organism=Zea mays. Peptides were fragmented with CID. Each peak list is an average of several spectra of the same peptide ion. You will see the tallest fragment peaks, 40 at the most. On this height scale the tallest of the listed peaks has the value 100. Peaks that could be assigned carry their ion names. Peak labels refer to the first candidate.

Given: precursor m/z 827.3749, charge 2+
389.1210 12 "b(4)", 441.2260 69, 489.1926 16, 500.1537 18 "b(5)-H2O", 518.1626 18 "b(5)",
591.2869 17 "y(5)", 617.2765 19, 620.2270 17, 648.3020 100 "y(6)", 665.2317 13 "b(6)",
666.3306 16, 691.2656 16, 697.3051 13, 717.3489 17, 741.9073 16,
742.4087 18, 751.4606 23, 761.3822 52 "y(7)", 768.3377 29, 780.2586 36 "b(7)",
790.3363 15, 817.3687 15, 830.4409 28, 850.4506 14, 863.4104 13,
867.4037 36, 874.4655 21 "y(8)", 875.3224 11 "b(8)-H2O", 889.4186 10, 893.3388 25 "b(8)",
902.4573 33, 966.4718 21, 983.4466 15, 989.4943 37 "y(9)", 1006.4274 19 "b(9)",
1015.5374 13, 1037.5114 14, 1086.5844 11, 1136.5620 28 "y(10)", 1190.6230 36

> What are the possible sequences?
DADSEFDLIGQNAMK, probability 0.99

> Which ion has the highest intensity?
The ion y(6) gives the peak at m/z 648.3020; it corresponds to the last 6 residues (GQNAMK), charge 1+.

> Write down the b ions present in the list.
b4, b5, b6, b7, b8 and b9.

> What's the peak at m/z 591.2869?
For m/z 591.2869, the assignment is y(5): the last 5 residues (QNAMK), charge 1+.